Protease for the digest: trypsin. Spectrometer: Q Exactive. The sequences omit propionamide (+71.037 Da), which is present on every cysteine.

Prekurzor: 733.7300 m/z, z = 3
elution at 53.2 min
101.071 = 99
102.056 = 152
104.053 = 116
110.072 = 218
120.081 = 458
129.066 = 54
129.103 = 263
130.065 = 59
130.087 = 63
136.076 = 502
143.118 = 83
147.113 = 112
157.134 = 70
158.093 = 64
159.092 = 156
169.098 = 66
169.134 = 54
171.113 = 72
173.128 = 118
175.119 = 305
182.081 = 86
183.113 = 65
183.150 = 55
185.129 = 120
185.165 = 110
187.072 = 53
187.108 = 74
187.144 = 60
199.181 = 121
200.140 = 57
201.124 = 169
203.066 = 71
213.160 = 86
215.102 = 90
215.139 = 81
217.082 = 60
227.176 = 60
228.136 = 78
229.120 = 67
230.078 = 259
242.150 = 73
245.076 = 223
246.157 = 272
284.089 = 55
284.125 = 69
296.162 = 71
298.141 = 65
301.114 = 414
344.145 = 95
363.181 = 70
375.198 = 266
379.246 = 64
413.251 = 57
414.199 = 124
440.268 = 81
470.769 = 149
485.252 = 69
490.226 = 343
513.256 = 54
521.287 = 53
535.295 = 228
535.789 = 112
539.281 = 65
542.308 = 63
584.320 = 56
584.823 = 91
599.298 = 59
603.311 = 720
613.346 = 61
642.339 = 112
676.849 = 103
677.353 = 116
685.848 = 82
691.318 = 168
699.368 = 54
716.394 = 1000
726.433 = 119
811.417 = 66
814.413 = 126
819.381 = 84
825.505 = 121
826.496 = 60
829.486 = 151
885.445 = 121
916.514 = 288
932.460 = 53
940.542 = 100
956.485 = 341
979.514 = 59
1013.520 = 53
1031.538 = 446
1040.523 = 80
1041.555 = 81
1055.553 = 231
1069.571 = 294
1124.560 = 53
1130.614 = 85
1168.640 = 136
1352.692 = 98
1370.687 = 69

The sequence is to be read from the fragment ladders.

For the precursor at m/z 733.7300 in charge state 3+, the neutral mass is 2198.168 Da.

For the y series, read from the C-terminus and start from water plus a proton (19.018):
y1 175.119: +156.101 = R
y2 246.157: +71.038 = A
y3 375.198: +129.041 = E
y4 490.226: +115.028 = D
y5 603.311: +113.085 = L/I
y6 716.394: +113.083 = L/I
y7 829.486: +113.092 = L/I
y8 916.514: +87.028 = S
y9 1031.538: +115.024 = D
y10 1130.614: +99.076 = V
Subtracting the last y ion from MH+: 1068.56 = unidentified residues

b ladder, read from the N-terminal end, beginning with a proton (1.007):
b? 379.246: +378.239 = unidentified residues
b? 542.308: +163.062 = Y
b? 613.346: +71.038 = A
b? 726.433: +113.087 = L/I
b? 825.505: +99.072 = V
b? 940.542: +115.037 = D
b? 1069.571: +129.029 = E
b? 1168.640: +99.069 = V
b? 1370.687: +202.047 = a gap that could be D + S

These steps get as far as {378.239}YALVDEVDSLLLDEAR, leaving the gaps open. Leu and Ile weigh the same, so both are written L.

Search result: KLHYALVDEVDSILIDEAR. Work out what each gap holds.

378.239 Da is KLH, whose residues add up to 378.238.
Its calculated mass is 2198.158 Da, and the precursor gives 2198.168.

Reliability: 99%
Peak labels: y1 (175.119) | y2 (246.157) | y3 (375.198) | y4 (490.226) | y5 (603.311) | y6 (716.394) | y7 (829.486) | y8 (916.514) | y9 (1031.538) | y10 (1130.614) | y17^2+ (979.514) | b3 (379.246) | b4 (542.308) | b5 (613.346) | b6 (726.433) | b7 (825.505) | b7^2+ (413.251) | b8 (940.542) | b8^2+ (470.769) | b9 (1069.571) | b9^2+ (535.295) | b10 (1168.640) | b10^2+ (584.823) | b11^2+ (642.339) | b12 (1370.687) | b12^2+ (685.848) | y1-NH3 (158.093) | y6-NH3 (699.368) | y9-H2O (1013.520) | b12-H2O (1352.692) | b12-H2O^2+ (676.849) | int(AL-CO) (157.134) | int(SI-CO) (173.128) | int(SI-H2O) (183.113) | int(AL) (185.129) | int(LV-CO) (185.165) | int(VD-CO) (187.108) | int(IL-CO) (199.181) | int(SI) (201.124) | int(DS) (203.066) | int(LV) (213.160) | int(VD) (215.102) | int(DE-CO) (217.082) | int(IL) (227.176) | int(EV) (229.120) | int(DE) (245.076) | int(VDE) (344.145) | int(LHYA) (485.252) | Imm-E (102.056) | Imm-H (110.072) | Imm-Y (136.076) | b12-H2O^2+ iso1 (677.353)